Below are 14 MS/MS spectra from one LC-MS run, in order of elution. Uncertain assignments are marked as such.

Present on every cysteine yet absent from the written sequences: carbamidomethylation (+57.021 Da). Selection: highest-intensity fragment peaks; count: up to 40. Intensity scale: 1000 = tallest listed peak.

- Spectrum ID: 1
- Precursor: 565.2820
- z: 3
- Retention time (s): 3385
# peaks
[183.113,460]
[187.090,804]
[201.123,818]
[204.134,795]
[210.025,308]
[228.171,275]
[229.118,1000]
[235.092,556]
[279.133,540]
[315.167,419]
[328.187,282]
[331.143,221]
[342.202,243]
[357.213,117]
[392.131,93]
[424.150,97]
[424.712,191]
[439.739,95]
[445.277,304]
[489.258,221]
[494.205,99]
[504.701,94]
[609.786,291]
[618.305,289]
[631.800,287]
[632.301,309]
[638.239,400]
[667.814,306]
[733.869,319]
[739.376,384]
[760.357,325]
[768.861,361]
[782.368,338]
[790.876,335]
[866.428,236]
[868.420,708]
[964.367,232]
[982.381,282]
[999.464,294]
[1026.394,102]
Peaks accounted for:
y2 204.134
y6 618.305
y10 1026.394
y15^2+ 790.876
b2 229.118
b3 342.202
b12^2+ 631.800
y3-H2O 315.167
y10-H2O^2+ 504.701
y13-H2O^2+ 667.814
y15-NH3^2+ 782.368
a2 201.123
internal DLV 328.187
b12^2+ 13C 632.301
Best match: IDLVVKPGTDEGVEGK + a calcium ion in place of two protons (+37.947 Da) (site open)
ID confidence: 0.90

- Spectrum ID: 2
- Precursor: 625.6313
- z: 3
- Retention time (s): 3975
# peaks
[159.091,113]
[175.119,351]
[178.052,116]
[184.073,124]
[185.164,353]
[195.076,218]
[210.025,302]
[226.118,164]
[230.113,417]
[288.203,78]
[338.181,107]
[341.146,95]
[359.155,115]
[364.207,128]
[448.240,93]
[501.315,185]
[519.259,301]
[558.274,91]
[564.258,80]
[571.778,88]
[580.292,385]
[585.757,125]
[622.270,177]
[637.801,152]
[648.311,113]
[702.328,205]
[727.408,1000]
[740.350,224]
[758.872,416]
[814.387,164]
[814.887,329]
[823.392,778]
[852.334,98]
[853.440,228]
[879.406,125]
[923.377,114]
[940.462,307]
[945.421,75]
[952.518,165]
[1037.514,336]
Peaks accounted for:
y1 175.119
y2 288.203
y4 501.315
y6 727.408
y6^2+ 364.207
y8 952.518
y11^2+ 637.801
y12^2+ 702.328
y13^2+ 758.872
y14^2+ 823.392
b2 230.113
b3 359.155
b7 852.334
b8 923.377
y14-H2O^2+ 814.387
b3-H2O 341.146
internal PQ 226.118
Best match: TQELEDNAPQPENVLR with a sodium ion in place of a proton (+21.982 Da) (unlocalised)
ID confidence: 0.90

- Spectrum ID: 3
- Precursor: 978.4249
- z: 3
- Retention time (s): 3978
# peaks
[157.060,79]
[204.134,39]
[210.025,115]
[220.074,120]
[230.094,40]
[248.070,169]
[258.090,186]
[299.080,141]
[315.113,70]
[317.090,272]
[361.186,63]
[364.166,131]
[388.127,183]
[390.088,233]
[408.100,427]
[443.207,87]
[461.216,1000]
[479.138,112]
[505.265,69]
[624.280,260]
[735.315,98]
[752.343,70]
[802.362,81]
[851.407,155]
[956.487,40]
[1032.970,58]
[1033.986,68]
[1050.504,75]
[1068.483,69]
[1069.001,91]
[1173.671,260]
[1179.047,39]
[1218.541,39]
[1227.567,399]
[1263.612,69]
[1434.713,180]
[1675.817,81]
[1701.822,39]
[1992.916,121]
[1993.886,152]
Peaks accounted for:
y2 204.134
y3 364.166
y4 461.216
y5 624.280
y6 752.343
y7 851.407
y9 1050.504
y19^2+ 1069.001
y21^2+ 1179.047
y22^2+ 1227.567
b2 248.070
b3 408.100
b4 479.138
y4-H2O 443.207
y6-NH3 735.315
y22-H2O^2+ 1218.541
b3-H2O 390.088
a2 220.074
internal PC-CO 230.094
internal PC 258.090
internal PCG 315.113
Best match: CSCAPGYALGEDGRQ[+0.9840]CVAQVQYPCGK selected as M+1
ID confidence: 0.75
Could also be: CSCAPGYALGEDGRQCVAQVQYPCGK selected as M+2, probability 0.15
A deamidated peptide is hard to tell from a heavier isotope of the unmodified one.

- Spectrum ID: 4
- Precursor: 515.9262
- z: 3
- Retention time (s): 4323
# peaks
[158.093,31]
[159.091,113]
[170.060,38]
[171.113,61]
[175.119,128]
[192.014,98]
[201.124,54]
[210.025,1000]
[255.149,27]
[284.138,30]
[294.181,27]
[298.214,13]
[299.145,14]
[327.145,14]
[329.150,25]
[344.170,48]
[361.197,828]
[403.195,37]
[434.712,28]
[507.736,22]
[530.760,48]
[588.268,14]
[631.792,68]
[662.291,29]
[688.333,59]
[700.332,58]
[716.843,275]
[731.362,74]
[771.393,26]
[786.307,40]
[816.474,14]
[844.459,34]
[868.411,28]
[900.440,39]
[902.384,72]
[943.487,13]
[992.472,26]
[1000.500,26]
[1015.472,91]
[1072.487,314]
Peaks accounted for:
y1 175.119
y2 361.197
y5 662.291
y8^2+ 530.760
y9^2+ 588.268
y10^2+ 631.792
y11^2+ 688.333
y12^2+ 716.843
b2 171.113
b7 771.393
y1-NH3 158.093
y2-NH3 344.170
internal LS 201.124
W immonium 159.091
Best match: IGLSDRELEGDWR
ID confidence: 0.99

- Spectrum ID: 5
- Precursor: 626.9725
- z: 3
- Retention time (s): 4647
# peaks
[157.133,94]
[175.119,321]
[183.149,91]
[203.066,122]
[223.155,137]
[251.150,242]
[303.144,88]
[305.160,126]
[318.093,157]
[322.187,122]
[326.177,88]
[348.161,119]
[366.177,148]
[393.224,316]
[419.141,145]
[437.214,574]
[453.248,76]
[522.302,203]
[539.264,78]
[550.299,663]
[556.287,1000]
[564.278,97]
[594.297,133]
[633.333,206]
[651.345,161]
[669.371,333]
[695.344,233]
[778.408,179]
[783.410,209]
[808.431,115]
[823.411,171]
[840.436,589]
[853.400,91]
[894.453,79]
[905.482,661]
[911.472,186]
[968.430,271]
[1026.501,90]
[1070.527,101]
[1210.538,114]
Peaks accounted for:
y1 175.119
y2 322.187
y3 393.224
y4 556.287
y5 669.371
y6 783.410
y7 840.436
y8 911.472
y9 1026.501
b2 251.150
b3 366.177
b4 437.214
b5 550.299
b6 651.345
b6^2+ 326.177
b8 853.400
b9 968.430
b12 1210.538
y2-NH3 305.160
y4-NH3 539.264
y7-NH3 823.411
y8-NH3 894.453
b6-H2O 633.333
a2 223.155
a5 522.302
internal SD 203.066
internal SDD 318.093
internal TSDD 419.141
Best match: HLDAITSDDAGNIYAFR
ID confidence: 0.99

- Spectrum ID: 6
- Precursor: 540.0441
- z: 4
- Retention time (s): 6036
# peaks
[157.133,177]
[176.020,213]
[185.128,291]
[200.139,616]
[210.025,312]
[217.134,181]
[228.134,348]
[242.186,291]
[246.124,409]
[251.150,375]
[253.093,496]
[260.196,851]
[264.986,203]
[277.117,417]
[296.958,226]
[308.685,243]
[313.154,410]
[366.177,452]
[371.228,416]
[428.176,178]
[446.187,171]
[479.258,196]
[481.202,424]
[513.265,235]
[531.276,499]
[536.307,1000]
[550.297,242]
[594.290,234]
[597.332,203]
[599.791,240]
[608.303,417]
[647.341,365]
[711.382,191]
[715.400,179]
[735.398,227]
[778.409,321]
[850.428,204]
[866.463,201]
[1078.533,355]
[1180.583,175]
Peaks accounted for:
y2 260.196
y4 536.307
y6 735.398
y7 850.428
y9 1078.533
y10^2+ 608.303
b2 242.186
b5 531.276
b7 715.400
b11^2+ 597.332
b13^2+ 711.382
y3-H2O 371.228
y5-NH3 647.341
y10-NH3^2+ 599.791
b5-H2O 513.265
internal IA-CO 157.133
internal IA 185.128
internal LH 251.150
internal HD 253.093
internal FE 277.117
internal LHD 366.177
internal LLHD 479.258
internal HDID 481.202
Best match: LKDSSIALLHDIDAQFEIK selected as M+1
ID confidence: 0.99

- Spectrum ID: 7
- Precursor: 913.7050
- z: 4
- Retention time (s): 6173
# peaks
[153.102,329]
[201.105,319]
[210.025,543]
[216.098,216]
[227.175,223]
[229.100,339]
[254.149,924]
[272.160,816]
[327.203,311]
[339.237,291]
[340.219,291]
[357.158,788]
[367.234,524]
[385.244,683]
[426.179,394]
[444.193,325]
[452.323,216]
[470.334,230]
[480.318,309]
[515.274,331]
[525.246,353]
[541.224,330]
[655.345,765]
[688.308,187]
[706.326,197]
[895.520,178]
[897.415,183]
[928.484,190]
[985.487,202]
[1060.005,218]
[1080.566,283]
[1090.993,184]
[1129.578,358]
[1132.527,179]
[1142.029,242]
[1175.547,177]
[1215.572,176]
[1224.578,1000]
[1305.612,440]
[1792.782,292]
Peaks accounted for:
y5 655.345
y20^2+ 1175.547
y22^2+ 1305.612
b3 272.160
b4 385.244
y21-NH3^2+ 1215.572
b2-H2O 153.102
b3-H2O 254.149
b4-H2O 367.234
b5-H2O 480.318
internal PTK 327.203
internal PMQ 357.158
internal PMQS 444.193
internal PMQSVY 706.326
Best match: IGTLLPMQSVYPGITSHVHVQMCDKSDPTKYF selected as M+2
ID confidence: 0.55

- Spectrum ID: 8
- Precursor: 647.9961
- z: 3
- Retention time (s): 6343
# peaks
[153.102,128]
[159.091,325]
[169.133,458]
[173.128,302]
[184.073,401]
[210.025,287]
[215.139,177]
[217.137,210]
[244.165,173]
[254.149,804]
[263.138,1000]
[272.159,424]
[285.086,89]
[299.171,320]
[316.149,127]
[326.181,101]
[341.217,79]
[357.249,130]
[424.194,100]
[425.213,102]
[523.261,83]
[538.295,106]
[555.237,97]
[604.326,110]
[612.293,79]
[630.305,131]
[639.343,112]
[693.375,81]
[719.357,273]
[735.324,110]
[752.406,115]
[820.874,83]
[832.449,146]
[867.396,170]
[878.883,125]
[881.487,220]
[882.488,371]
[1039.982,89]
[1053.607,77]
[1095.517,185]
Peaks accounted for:
y5 604.326
y6 719.357
y7 832.449
b7 735.324
b3-H2O 184.073
Best match: SGGEYQLIYVLN[+0.9840]QDTIK
ID confidence: 0.60

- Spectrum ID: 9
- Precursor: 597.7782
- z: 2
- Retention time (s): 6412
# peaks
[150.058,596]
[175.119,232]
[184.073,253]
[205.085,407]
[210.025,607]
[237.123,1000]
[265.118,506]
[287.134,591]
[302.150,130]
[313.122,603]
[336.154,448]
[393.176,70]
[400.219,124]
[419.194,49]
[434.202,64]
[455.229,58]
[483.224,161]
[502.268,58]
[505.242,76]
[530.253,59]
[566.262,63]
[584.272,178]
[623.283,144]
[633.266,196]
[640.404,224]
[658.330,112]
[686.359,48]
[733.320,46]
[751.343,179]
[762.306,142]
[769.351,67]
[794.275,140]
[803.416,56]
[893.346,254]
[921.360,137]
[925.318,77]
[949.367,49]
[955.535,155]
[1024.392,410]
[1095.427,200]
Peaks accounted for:
y1 150.058
y2 313.122
b2 265.118
b3 336.154
b4 483.224
b5 584.272
b7 769.351
b5-H2O 566.262
b6-H2O 623.283
b7-H2O 751.343
a2 237.123
a4 455.229
internal TGQ 287.134
internal TGQI 400.219
internal FTGQ 434.202
Best match: TYAFTGQIYM
ID confidence: 0.99

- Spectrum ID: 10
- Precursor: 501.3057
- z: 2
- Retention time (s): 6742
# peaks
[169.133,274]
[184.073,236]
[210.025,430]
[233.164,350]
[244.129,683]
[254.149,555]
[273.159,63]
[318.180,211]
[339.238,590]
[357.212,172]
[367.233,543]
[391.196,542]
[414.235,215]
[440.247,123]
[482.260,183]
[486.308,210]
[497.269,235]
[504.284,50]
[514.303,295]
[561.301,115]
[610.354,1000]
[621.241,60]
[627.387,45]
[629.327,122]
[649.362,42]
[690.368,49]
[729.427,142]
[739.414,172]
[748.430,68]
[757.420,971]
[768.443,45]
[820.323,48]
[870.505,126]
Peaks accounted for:
b2 244.129
b4 440.247
b5 497.269
b6 610.354
b7 757.420
b8 870.505
b7-H2O 739.414
a7 729.427
internal PVG 254.149
internal GLF 318.180
internal PVGL 367.233
internal PVGLF 514.303
internal PVGLFL 627.387
Best match: KDPVGLFLL
ID confidence: 0.99

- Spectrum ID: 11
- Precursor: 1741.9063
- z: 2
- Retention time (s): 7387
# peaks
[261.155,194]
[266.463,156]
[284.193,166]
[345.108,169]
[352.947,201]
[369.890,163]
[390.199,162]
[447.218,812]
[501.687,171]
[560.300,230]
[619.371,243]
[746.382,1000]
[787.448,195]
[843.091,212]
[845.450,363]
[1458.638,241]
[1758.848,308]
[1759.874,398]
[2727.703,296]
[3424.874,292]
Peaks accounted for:
y2 261.155
y3 390.199
y4 447.218
y5 560.300
y6 746.382
y7 845.450
Best match: TTSSGNILQLSHPLNSEAPVGSYAIVVWIGENK selected as M+1
ID confidence: 0.55

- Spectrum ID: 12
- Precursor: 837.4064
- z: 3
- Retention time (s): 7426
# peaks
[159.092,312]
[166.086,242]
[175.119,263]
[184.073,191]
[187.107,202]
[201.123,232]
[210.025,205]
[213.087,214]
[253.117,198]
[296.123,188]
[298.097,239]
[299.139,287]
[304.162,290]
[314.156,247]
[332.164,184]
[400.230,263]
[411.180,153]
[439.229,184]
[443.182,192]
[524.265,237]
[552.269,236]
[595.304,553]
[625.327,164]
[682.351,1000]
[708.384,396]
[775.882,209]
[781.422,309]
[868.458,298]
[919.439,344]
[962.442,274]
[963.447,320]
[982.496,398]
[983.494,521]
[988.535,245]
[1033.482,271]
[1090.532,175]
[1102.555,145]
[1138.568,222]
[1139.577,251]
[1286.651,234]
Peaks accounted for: no ion series assigned
Best match: not identified

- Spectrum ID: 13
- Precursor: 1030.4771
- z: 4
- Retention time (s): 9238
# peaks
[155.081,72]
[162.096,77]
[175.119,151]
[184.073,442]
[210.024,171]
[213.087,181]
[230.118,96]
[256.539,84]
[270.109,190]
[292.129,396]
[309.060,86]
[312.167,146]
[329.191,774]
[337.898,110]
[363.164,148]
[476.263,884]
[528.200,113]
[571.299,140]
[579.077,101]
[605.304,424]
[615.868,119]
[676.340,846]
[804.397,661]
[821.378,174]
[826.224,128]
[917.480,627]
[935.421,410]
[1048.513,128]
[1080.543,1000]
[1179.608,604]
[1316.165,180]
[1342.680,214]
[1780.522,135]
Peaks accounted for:
y1 175.119
y3 329.191
y4 476.263
y5 605.304
y6 676.340
y7 804.397
y8 917.480
y9 1080.543
y10 1179.608
y11 1342.680
b2 292.129
b3 363.164
b7 821.378
b8 935.421
b9 1048.513
y3-NH3 312.167
y4-NH3^2+ 230.118
internal GP 155.081
internal PD 213.087
internal GPD 270.109
Best match: YQALMDVNILEGPDFFDEDYTGNQYVYLQAEFPGR selected as M+1
ID confidence: 0.85

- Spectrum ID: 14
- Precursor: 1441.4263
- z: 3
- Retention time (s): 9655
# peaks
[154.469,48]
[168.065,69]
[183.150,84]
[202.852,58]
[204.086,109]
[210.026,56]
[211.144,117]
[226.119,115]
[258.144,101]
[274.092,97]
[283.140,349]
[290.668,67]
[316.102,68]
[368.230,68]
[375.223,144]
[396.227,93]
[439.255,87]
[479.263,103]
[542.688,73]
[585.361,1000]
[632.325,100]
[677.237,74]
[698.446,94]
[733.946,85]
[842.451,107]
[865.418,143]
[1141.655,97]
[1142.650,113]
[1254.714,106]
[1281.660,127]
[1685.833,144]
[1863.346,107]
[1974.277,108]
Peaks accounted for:
y3 375.223
y5 585.361
y6 698.446
y10 1141.655
y11 1254.714
b14 1685.833
y2-H2O 258.144
b7-NH3 865.418
b11-NH3^2+ 632.325
internal LP-CO 183.150
internal LP 211.144
internal PQ 226.119
internal PQG 283.140
internal PQGI 396.227
internal PLVE 439.255
y10 13C 1142.650
Best match: QLVQHFEIVADIYEPQGIAFLDAYGTFISNELLPLVEK selected as M+2
ID confidence: 0.60

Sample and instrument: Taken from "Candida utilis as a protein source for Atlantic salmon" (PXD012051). The sample derives from Salmo salar. Atlantic salmon were fed a fishmeal control diet or diets with soybean meal and/or Candida utilis yeast to study distal intestine responses and plasma proteome changes. Plasma from four fish per diet (fishmeal, soybean meal, soybean meal plus 200 g/kg C. utilis, fishmeal plus 200 g/kg C. utilis) was sampled after 30 days of feeding and analysed by label-free proteomics. Enzyme used for proteolysis: trypsin. The mass spectrometer used for acquisition was Q Exactive.